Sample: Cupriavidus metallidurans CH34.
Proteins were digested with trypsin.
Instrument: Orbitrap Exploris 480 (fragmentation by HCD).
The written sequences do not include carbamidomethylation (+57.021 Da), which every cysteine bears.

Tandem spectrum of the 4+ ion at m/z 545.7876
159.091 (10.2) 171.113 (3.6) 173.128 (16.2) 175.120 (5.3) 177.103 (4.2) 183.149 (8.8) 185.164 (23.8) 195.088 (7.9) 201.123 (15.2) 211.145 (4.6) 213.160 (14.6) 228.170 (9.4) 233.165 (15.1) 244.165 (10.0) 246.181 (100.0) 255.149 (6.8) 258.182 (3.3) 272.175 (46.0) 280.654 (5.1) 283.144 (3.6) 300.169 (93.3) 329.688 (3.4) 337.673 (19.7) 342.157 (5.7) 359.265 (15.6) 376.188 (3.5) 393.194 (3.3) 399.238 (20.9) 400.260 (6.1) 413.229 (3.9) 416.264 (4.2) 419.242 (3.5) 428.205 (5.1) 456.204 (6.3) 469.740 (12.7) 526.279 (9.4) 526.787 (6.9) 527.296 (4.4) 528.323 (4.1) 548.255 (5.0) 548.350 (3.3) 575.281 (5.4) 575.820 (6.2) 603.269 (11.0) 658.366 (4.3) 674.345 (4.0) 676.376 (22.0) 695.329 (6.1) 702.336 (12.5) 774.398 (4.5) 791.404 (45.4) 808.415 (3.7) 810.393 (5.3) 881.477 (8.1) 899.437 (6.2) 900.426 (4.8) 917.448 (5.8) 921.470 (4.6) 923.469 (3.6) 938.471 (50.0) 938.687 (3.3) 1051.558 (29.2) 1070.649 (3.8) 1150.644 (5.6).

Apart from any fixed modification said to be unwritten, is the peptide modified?
None to report.

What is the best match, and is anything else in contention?
GGFGHFVQSLVLFDEFRPK
Reliability: confident, 99%

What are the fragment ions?
244.165 y2
329.688 y5-18^2+
342.157 int FGH
376.188 int LFD
400.260 y3
428.205 a5
456.204 b5
469.740 y7^2+
526.279 y8^2+
575.820 y9^2+
603.269 b6
658.366 y5-18
674.345 a7
676.376 y5
702.336 b7
791.404 y6
938.471 y7
1051.558 y8

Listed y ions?
y2, y3, y5, y6, y7, y8 and y9.

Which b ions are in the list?
b5, b6 and b7.

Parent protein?
Phenylalanine--tRNA ligase beta subunit (pheT, Q1LP75), residues 745 to 763.

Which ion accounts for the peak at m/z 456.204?
Ion: b5. m/z: 456.204. Corresponds to the first 5 residues (GGFGH), charge 1+.